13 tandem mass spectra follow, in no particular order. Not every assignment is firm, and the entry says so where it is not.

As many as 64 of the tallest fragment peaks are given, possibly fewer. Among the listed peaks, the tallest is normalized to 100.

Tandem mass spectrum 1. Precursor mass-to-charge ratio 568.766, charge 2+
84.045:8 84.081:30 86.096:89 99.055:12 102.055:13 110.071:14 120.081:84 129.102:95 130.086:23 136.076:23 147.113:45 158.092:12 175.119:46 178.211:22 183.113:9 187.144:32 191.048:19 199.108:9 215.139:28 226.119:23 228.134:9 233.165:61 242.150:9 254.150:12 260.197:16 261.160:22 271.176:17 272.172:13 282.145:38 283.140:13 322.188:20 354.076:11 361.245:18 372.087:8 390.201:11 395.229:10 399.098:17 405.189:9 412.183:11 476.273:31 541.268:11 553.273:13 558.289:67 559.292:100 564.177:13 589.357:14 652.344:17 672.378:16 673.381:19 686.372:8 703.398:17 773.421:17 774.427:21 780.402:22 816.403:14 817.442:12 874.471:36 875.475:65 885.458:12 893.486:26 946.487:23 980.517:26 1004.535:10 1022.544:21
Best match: (ac)-M(ox)ENNIDTLK selected as M+1
Reliability: strong
Bond coverage: 8 of 8
Labelled peaks: y1-H2O = 129.102, L/I immonium = 86.096, y1 = 147.113, y4 = 476.273, K-NH3 immonium = 84.081, y1-NH3 = 130.086, y8 = 946.487, y3 = 361.245, y6 = 703.398, y2 = 260.197, y5 = 589.357, E immonium = 102.055, y7 = 817.442, E-H2O immonium = 84.045, y6-NH3 = 686.372

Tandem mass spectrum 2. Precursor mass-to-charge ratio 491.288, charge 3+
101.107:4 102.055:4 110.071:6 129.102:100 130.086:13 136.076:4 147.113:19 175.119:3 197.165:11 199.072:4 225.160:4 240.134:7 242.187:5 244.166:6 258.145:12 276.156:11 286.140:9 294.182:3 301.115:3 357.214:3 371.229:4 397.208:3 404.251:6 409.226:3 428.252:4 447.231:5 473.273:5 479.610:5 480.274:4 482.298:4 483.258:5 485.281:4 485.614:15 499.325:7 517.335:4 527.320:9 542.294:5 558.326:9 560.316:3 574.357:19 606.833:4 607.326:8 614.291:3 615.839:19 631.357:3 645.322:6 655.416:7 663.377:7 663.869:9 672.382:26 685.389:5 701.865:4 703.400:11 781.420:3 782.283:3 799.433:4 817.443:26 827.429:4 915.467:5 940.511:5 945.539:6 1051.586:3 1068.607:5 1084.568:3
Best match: not identified

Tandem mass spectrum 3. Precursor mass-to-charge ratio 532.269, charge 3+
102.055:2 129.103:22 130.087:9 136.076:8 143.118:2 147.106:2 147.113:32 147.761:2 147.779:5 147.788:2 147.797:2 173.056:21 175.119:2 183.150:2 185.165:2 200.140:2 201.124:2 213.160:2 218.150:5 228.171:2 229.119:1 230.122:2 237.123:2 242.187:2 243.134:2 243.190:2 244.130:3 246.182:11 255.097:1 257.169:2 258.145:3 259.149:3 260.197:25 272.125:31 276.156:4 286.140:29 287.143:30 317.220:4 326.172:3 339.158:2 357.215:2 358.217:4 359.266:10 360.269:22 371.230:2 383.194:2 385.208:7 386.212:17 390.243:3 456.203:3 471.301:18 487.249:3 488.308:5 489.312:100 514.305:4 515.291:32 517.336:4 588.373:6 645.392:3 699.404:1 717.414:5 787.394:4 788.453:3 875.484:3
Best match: unknown

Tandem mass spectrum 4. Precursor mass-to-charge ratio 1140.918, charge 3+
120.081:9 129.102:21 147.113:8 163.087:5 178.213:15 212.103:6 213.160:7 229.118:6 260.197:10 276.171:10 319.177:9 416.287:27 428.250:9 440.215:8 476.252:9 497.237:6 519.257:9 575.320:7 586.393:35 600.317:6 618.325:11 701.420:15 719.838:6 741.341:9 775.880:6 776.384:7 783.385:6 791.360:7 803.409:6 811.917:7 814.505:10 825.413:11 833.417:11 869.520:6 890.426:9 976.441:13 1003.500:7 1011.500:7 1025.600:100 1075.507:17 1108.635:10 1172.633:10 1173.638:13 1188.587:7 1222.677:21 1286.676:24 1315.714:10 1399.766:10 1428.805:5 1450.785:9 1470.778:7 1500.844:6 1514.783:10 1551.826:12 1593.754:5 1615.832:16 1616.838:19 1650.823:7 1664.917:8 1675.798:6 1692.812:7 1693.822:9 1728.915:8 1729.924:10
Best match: no peptide assigned

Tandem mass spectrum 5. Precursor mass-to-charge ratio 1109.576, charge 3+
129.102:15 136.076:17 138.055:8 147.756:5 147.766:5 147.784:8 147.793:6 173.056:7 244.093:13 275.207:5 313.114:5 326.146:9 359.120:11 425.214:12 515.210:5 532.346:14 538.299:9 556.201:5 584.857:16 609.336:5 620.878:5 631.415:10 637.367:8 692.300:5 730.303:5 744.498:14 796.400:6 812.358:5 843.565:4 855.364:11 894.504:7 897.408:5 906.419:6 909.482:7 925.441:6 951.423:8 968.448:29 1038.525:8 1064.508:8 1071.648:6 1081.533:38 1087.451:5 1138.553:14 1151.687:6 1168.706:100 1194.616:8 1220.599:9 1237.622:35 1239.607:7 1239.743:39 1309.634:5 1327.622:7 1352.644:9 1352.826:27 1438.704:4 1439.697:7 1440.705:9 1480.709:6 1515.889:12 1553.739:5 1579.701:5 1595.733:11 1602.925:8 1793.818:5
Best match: no peptide assigned

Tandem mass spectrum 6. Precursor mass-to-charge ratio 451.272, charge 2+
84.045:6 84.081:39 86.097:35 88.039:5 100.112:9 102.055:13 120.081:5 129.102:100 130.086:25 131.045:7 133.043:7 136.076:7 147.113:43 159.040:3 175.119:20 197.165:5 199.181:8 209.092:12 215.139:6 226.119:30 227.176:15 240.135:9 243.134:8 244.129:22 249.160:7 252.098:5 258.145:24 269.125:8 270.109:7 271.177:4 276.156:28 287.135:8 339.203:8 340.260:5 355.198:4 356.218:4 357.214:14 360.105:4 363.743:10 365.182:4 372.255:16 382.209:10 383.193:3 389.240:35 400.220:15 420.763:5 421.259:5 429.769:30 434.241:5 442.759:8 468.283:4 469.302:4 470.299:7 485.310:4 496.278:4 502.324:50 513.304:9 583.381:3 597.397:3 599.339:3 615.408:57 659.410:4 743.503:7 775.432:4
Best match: (ac)-DKIILEK selected as M+1
Reliability: strong
Bond coverage: 6 of 6
Labelled peaks: y1-H2O = 129.102, y5 = 615.408, y4 = 502.324, y1 = 147.113, K-NH3 immonium = 84.081, y3 = 389.240, L/I immonium = 86.097, y2 = 276.156, y1-NH3 = 130.086, a2 = 258.145, y6(2+) = 372.255, E immonium = 102.055, y6-NH3(2+) = 363.743, y6 = 743.503, E-H2O immonium = 84.045, D immonium = 88.039, int IIL = 340.260, int ILE = 356.218, int IILE = 469.302, y5-H2O = 597.397

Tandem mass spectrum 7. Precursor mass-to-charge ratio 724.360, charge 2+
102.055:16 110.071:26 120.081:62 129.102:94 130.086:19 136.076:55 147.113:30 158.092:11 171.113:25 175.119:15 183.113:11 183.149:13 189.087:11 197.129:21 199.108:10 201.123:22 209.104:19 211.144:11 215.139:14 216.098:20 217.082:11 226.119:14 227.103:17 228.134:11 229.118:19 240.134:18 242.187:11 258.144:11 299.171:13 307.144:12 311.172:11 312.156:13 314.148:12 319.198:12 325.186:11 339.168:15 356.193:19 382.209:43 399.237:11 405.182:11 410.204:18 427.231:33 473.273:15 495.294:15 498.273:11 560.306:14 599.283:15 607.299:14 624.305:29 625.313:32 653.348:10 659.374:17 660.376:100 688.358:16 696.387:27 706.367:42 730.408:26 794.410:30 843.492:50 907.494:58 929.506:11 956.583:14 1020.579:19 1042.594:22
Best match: unidentified

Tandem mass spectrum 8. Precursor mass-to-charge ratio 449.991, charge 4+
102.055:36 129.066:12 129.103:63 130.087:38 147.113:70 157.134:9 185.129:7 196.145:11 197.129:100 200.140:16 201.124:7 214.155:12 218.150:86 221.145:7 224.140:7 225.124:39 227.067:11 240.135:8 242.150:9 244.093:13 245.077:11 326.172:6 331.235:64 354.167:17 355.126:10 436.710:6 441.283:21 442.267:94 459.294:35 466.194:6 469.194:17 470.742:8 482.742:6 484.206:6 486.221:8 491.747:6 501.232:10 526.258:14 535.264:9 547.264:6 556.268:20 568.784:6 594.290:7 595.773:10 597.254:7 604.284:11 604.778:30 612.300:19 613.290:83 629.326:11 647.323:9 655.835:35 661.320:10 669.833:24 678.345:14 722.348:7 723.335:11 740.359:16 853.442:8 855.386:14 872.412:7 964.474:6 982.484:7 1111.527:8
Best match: (pyro)-ELEDQKKEENIQIAK
Reliability: very strong
Bond coverage: 12 of 14
Labelled peaks: a2 = 197.129, y4-NH3 = 442.267, y2 = 218.150, b10(2+) = 613.290, y1 = 147.113, y3 = 331.235, y1-H2O = 129.103, b2 = 225.124, y1-NH3 = 130.087, E immonium = 102.055, y4 = 459.294, b10-NH3(2+) = 604.778, b11(2+) = 669.833, y4-H2O = 441.283, b9(2+) = 556.268, b3 = 354.167, b4 = 469.194, y2-H2O = 200.140, int DQ = 244.093, int IQ-CO = 214.155, b10-H2O(2+) = 604.284, int ED = 245.077, int ED-H2O = 227.067, int EDQK = 501.232, b11-NH3(2+) = 661.320, int IQ = 242.150, int IA-CO = 157.134, b9 = 1111.527, b7 = 853.442, int LEDQ = 486.221, b8 = 982.484, int IA = 185.129, y2-NH3 = 201.124, b5 = 597.254, b8(2+) = 491.747, a3 = 326.172, b8-H2O = 964.474, b8-H2O(2+) = 482.742, b9-H2O(2+) = 547.264

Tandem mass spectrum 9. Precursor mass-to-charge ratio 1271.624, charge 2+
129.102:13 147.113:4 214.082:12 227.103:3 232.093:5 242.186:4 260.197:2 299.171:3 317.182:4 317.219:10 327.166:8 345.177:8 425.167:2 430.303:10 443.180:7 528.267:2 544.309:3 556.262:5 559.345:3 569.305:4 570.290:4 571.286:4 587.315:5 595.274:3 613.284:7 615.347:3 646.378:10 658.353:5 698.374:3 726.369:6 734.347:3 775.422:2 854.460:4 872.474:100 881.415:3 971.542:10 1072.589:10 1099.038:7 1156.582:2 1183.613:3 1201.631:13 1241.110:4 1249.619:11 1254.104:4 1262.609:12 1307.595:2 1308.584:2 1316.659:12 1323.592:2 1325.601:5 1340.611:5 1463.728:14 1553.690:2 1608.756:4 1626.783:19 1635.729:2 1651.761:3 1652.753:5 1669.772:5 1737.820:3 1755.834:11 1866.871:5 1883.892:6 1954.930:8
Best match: not identified

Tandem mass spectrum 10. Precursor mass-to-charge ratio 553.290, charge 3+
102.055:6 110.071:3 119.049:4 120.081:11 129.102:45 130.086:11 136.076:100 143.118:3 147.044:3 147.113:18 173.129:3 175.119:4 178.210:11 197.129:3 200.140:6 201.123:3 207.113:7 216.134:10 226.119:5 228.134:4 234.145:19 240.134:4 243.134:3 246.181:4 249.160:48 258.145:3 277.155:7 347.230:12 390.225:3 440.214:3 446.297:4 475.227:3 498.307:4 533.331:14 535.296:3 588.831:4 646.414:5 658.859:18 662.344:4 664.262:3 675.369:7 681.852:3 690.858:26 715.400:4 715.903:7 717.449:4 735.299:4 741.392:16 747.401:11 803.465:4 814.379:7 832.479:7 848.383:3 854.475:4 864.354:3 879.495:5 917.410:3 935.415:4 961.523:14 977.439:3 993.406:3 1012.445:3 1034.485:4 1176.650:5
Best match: YLGM(ox)SKEDALSVLSK selected as M+1
Reliability: very strong
Bond coverage: 13 of 14
Labelled peaks: Y immonium = 136.076, a2 = 249.160, y1-H2O = 129.102, y13(2+) = 690.858, y2 = 234.145, y13-CH4SO(2+) = 658.859, y1 = 147.113, y9 = 961.523, y5 = 533.331, y3 = 347.230, y14(2+) = 747.401, y1-NH3 = 130.086, y2-H2O = 216.134, y8 = 832.479, y14-CH4SO(2+) M+1 = 715.903, b2 = 277.155, E immonium = 102.055, y11 = 1176.650, y6 = 646.414, y11(2+) = 588.831, y14-CH4SO(2+) = 715.400, y4 = 446.297, y7 = 717.449, int KE-H2O = 240.134, y12(2+) = 662.344, y13-H2O(2+) = 681.852, int LS = 201.123, int LS-CO = 173.129, int KE = 258.145

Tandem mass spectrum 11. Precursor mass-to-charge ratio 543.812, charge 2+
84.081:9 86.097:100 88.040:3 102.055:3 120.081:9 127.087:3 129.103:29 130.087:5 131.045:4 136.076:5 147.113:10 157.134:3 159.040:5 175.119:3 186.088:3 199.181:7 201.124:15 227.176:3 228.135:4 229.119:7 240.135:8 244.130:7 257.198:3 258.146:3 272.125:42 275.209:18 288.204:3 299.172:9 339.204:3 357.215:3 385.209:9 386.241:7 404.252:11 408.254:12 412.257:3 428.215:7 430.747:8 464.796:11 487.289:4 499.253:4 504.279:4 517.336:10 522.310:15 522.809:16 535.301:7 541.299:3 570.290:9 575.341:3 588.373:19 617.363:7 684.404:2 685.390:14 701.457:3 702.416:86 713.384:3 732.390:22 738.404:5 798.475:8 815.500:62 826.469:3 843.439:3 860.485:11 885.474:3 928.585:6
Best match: (ac)-DIINAIEKK selected as M+1
Reliability: strong
Bond coverage: 8 of 8
Labelled peaks: L/I immonium = 86.097, y6 = 702.416, y7 = 815.500, y1-H2O = 129.103, y5 = 588.373, y2 = 275.209, y6-NH3 = 685.390, y7(2+) = 408.254, y3 = 404.252, y8(2+) = 464.796, y1 = 147.113, y4 = 517.336, K-NH3 immonium = 84.081, int INA = 299.172, y7-NH3 = 798.475, int EK-H2O = 240.135, int NAIE = 428.215, y3-H2O = 386.241, int II-CO = 199.181, y8 = 928.585, y1-NH3 = 130.087, int IN = 228.135, int EK = 258.146, int II = 227.176, int IINA = 412.257, y2-H2O = 257.198, int NA = 186.088, D immonium = 88.040, E immonium = 102.055, y6-H2O = 684.404

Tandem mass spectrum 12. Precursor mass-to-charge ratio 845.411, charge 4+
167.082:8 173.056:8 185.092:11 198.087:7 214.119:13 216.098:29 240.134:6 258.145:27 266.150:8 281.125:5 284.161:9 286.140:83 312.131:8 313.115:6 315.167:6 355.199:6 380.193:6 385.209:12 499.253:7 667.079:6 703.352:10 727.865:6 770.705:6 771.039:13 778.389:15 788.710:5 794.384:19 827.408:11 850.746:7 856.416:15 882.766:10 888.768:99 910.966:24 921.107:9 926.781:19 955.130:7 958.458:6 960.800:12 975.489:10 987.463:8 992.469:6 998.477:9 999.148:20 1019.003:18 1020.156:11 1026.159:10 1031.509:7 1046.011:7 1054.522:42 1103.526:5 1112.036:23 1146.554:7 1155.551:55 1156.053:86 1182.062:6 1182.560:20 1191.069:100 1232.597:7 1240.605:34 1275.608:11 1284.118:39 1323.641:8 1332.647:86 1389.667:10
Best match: none found

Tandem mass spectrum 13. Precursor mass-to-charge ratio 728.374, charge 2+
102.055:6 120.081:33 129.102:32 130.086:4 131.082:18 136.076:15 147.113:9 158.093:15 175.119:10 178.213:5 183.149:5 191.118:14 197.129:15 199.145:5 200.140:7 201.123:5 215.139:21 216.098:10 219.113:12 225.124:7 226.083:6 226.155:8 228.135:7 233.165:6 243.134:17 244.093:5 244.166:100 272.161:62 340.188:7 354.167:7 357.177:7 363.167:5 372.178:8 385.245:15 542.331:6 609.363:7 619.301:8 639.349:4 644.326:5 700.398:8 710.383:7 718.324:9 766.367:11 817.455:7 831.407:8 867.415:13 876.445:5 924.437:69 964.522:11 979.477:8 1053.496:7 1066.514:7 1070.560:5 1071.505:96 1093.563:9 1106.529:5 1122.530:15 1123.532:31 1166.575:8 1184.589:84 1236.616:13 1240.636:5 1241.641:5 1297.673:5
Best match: none found

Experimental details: Biological source: Borreliella burgdorferi.